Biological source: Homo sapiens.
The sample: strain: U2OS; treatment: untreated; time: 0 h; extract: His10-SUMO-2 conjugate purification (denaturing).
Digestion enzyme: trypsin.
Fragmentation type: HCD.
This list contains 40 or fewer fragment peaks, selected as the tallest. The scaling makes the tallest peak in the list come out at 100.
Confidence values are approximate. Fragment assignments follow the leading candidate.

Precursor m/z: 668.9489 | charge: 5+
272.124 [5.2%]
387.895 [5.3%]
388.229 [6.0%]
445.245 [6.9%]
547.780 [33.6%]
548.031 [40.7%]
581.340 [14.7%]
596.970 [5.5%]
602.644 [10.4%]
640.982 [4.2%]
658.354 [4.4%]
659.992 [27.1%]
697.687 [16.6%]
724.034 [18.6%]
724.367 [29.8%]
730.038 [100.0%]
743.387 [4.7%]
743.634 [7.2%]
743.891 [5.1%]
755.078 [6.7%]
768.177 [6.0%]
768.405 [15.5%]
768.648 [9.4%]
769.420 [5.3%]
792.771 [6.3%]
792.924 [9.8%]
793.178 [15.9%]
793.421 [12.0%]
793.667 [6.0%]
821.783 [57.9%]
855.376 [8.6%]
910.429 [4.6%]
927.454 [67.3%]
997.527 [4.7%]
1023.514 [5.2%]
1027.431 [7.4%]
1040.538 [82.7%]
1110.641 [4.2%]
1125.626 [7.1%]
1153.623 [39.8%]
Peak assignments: 581.340 y(10)(2+) | 387.895 y(10)(3+) | 445.245 y(12)(3+) | 602.644 y(16)(3+) | 640.982 y(17)(3+) | 659.992 y(18)(3+) | 697.687 y(19)(3+) | 730.038 y(20)(3+) | 272.124 b(2) | 927.454 b(8) | 1040.538 b(9) | 1153.623 b(10) | 768.405 b(14)(2+) | 658.354 y(12)-18(2+) | 910.429 b(8)-17 | 1023.514 b(9)-17 | 1125.626 a(10) | 388.229 y(10)(3+) iso1
Sequence: [Carbamyl]-EVVVRADDLLPLGDQTQDGDFGSRLRGRGR, 0.90
Modifications: carbamylation on the N-terminus
Molecular formula: C139H230N48O48
Calculated monoisotopic mass: 3339.7032 Da
Mass error: +1.5 ppm
Bond coverage: 10 of 29
Measured neutral mass: 3339.708 Da